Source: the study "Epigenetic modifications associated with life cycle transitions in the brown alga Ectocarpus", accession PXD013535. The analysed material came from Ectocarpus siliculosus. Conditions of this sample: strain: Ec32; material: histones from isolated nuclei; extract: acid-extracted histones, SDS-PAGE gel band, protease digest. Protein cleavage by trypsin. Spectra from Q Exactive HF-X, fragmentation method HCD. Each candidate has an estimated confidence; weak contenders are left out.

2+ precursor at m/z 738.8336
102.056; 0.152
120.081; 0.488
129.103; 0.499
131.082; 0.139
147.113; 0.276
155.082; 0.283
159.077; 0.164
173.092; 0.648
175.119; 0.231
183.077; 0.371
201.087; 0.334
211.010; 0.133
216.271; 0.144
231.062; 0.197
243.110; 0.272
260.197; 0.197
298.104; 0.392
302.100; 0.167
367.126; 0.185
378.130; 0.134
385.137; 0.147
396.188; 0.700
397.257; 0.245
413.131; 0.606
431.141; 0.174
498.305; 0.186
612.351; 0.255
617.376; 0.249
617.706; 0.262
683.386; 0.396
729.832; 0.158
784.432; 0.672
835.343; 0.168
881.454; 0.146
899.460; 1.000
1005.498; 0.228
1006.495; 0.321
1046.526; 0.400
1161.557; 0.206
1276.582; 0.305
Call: EADDFDTANTHLK [99%]
Chemical formula: C62H93N17O25
Calculated monoisotopic mass: 1475.6529 Da
Precursor mass error: -0.1 ppm
Share of listed intensity explained: 70%
Bond coverage: 11 of 12
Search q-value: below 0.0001
Organism: Ectocarpus siliculosus
Measured neutral mass: 1475.653 Da
Order taken from the database: E1-A2
Ion assignments: y8 (899.460) | y7 (784.432) | a2 (173.092) | b4-H2O (413.131) | y1-H2O (129.103) | F immonium (120.081) | y9 (1046.526) | y6 (683.386) | b3-H2O (298.104) | b2-H2O (183.077) | b2 (201.087) | y11 (1276.582) | y1 (147.113) | y5 (612.351) | y3 (397.257) | y10 (1161.557) | int(DD) (231.062) | y2 (260.197) | y4 (498.305) | b4 (431.141) | int(ADD) (302.100) | precursor-H2O++ (729.832) | a1 (102.056) | y8-H2O (881.454) | int(DDF) (378.130)